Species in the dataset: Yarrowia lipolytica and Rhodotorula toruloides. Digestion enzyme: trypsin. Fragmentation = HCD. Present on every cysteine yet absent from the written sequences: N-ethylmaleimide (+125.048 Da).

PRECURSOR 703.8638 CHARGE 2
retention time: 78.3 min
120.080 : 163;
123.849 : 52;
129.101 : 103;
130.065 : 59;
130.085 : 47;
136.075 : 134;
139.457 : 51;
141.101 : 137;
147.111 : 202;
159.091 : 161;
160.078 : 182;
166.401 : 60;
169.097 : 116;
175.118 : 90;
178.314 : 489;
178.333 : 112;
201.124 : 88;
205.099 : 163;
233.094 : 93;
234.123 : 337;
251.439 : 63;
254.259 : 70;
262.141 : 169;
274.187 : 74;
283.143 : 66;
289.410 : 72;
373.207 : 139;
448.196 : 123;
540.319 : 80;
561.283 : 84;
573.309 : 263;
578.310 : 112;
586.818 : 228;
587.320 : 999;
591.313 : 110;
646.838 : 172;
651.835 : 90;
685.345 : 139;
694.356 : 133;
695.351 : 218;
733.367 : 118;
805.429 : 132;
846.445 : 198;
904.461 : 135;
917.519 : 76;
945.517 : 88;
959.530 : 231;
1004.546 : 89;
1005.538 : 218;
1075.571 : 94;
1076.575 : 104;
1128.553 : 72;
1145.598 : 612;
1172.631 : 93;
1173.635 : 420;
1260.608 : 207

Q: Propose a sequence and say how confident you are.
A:
#1 NFWLLRWEDK	secure, 99%

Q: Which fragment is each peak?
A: 1145.598 b8+ | 234.123 a2+ | 573.309 b8++ | 959.530 y7+ | 695.351 precursor-NH3++ | 1260.608 b9+ | 147.111 y1+ | 846.445 y6+ | 646.838 y9++ | 262.141 y2+ | 120.080 Imm-F | 159.091 Imm-W | 448.196 b3+ | 733.367 y5+ | 129.101 y1-H2O+ | 561.283 b4+ | 1128.553 b8-NH3+ | 130.085 y1-NH3+

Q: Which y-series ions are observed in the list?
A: y1, y2, y5, y6, y7 and y9.

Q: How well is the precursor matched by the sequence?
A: Theoretical m/z 703.8644; mass error -0.9 ppm.

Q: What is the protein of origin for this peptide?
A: RHTO0S08e07954g1_1 (RHTO0S_08e07954g, A0A061B266, Rhodotorula toruloides), residues 250 to 259; the same sequence is also encoded elsewhere (other genes: 3).

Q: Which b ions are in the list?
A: b3, b4, b8 and b9.